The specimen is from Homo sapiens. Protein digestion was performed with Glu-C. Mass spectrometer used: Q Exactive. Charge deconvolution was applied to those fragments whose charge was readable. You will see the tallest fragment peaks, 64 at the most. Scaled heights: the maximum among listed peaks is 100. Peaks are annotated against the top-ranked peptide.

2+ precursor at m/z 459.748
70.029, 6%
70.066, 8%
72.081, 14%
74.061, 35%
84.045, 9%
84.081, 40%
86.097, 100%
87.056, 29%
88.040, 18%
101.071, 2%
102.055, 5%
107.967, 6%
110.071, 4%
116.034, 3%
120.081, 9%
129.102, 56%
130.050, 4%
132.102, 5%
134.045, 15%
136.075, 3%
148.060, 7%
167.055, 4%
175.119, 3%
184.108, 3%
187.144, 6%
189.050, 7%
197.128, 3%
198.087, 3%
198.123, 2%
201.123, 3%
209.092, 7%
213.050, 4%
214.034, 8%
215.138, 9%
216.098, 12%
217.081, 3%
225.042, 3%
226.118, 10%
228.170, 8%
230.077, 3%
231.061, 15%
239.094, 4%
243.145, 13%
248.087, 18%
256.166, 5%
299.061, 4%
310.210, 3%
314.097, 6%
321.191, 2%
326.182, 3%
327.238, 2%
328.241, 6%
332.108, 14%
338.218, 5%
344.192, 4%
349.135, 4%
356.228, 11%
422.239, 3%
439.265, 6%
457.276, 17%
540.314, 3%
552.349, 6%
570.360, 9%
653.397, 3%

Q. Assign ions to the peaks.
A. y1 +D at 134.045; y2 +N at 248.087; y3 +T at 349.135; b2 +NK at 243.145; b3 +I at 356.228; b4 +T at 457.276; b5 +I at 570.360; y1-H2O at 116.034; y2-H2O at 230.077; y2-NH3 at 231.061; y3-NH3 at 332.108; b2-NH3 at 226.118; b3-H2O at 338.218; b4-H2O at 439.265; b5-H2O at 552.349; b6-H2O at 653.397; a1 at 87.056; int. IT-CO at 187.144; int. IT-H2O at 197.128; int. TN-H2O at 198.087; int. IT at 215.138; int. TN at 216.098; imm(T) at 74.061; imm(K-NH3) at 84.081; imm(L/I) at 86.097; imm(D) at 88.040

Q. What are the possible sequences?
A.
- NKITITND: 99%

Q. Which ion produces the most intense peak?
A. m/z 86.097, ion imm(L/I), the immonium ion of leucine or isoleucine.

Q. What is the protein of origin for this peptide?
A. Heat shock-related 70 kDa protein 2 (HSPA2, P54652), residues 502 to 509; number of other genes with the same peptide: 5.

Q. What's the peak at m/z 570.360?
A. The peak at m/z 570.360 belongs to b5, i.e. the first 5 residues (NKITI), charge 1+.